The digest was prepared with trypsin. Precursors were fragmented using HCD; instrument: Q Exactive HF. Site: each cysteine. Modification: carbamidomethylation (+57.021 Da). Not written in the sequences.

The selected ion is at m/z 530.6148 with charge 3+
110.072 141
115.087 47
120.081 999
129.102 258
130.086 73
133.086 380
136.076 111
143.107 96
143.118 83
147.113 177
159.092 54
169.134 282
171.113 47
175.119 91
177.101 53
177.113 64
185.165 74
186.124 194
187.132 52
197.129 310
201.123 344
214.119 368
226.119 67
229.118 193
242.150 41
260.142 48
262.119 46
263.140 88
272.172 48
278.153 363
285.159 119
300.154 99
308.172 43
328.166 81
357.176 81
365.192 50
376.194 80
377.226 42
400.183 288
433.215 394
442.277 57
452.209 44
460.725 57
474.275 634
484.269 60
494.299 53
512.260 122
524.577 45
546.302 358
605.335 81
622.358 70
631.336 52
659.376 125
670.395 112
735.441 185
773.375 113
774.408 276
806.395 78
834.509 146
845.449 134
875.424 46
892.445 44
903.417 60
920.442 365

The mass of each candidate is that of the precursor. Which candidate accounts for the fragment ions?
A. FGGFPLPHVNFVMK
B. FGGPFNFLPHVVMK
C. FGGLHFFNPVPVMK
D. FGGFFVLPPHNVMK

(C)
For the b and y ions, the match counts are 4 for A, 4 for B, 9 for C and 4 for D.

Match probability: 99%
Fragment annotation: 110.072 imm H, 120.081 imm F, 129.102 y1-H2O, 130.086 y1-NH3, 147.113 y1, 177.101 a2, 260.142 y2-H2O, 262.119 b3, 278.153 y2, 308.172 GLH internal, 365.192 GGLH internal, 452.209 b8-NH3++, 460.725 b8++, 474.275 y4, 484.269 a5, 512.260 b5, 670.395 y6, 806.395 b7, 892.445 a8, 903.417 b8-NH3, 920.442 b8